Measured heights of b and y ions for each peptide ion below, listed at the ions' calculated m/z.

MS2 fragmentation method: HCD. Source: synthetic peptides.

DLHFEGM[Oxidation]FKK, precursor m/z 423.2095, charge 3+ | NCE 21
147.1128	16	y1
229.1183	14	b2
313.6702	19	y5++
321.6477	4	b5++
350.1585	4	b6++
366.1772	17	b3
422.2762	14	y3
451.7257	33	y7++
513.2456	3	b4
520.2551	100	y8++
576.7972	11	y9++
626.3331	10	y5
642.2882	11	b5
755.3756	4	y6

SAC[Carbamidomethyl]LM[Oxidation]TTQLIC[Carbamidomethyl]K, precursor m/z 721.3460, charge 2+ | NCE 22
147.1128	14	y1
159.0764	3	b2
307.1435	73	y2
319.1071	28	b3
420.2275	29	y3
432.1911	16	b4
533.3116	20	y4
562.2961	3	y9++
579.2265	16	b5
642.3115	100	y10++
661.3702	17	y5
677.8300	5	y11++
680.2742	6	b6
762.4178	20	y6
781.3219	5	b7
863.4655	41	y7
909.3805	7	b8
1010.5009	51	y8
1022.4645	17	b9
1123.5850	32	y9
1135.5486	27	b10
1283.6156	5	y10
1295.5792	9	b11

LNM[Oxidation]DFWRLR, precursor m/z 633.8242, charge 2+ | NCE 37
175.1190	41	y1
228.1343	19	b2
288.2030	12	y2
389.2296	100	y5++
446.7430	12	y6++
577.2822	7	y8++
630.3834	4	y4
777.4518	5	y5
892.4788	4	y6
979.4454	3	b7

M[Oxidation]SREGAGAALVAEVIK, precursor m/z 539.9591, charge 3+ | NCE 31
147.1128	20	y1
235.0747	1	b2
260.1969	16	y2
289.1236	1	b5++
324.6421	2	b6++
329.7103	5	y6++
353.1529	15	b7++
359.2653	10	y3
386.2524	5	y7++
388.6714	43	b8++
391.1758	1	b3
424.1900	26	b9++
480.7320	8	b10++
488.3079	13	y4
530.2662	4	b11++
559.3450	80	y5
565.7848	2	b12++
577.2399	3	b5
630.3061	2	b13++
648.2770	9	b6
658.4134	100	y6
705.2985	36	b7
735.9174	3	y15++
771.4974	44	y7
776.3356	47	b8
842.5346	19	y8
847.3727	70	b9
913.5717	2	y9
960.4567	17	b10
970.5931	2	y10
1059.5251	1	b11